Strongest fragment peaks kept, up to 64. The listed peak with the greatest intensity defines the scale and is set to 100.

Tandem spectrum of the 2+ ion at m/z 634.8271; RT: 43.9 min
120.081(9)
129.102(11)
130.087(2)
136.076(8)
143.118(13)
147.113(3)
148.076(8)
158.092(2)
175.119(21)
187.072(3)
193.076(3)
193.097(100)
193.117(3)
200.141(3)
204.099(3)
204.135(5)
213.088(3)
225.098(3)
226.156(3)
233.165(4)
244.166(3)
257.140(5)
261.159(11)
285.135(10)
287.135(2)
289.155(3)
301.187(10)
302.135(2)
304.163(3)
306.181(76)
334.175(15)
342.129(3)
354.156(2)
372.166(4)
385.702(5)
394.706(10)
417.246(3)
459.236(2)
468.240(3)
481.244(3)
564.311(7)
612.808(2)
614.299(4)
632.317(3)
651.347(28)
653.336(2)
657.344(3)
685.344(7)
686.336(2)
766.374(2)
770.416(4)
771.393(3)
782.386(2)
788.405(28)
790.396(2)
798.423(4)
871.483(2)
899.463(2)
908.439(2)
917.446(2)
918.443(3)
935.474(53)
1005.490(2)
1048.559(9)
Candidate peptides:
- [Carbamidomethyl]-YIFHSFIER (confidence 0.85)
- other (confidence 0.15)
Molecular formula: C61H85N15O15; Bond coverage: 8 of 8; Source protein: Inter-alpha-trypsin inhibitor heavy chain H4 (ITIH4, Q3T052); Protein positions: 539-547; Order not fixed by the main ion series: none
Identified fragments: 120.081 (immonium F), 136.076 (immonium Y), 158.092 (y1-NH3), 175.119 (y1), 193.097 (a1), 225.098 (int(HS)), 233.165 (int(IF-CO)), 257.140 (int(FH-CO)), 261.159 (int(IF)), 285.135 (int(FH)), 287.135 (y2-NH3), 304.163 (y2), 306.181 (a2), 334.175 (b2), 354.156 (int(FHS-H2O)), 372.166 (int(FHS)), 385.702 (y6-H2O++), 394.706 (y6++), 417.246 (y3), 459.236 (y7-H2O++), 468.240 (y7++), 481.244 (b3), 564.311 (y4), 651.347 (y5), 788.405 (y6), 918.443 (y7-NH3), 935.474 (y7), 1048.559 (y8)

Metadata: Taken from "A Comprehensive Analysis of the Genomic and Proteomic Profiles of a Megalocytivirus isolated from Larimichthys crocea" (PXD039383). Source organism: Megalocytivirus sp. Sample conditions: strain: FD201807; material: supernatant of virus-infected cells; genome: OQ475017. Proteins were digested with trypsin. The instrument in this experiment was Q Exactive HF; ions were fragmented by HCD.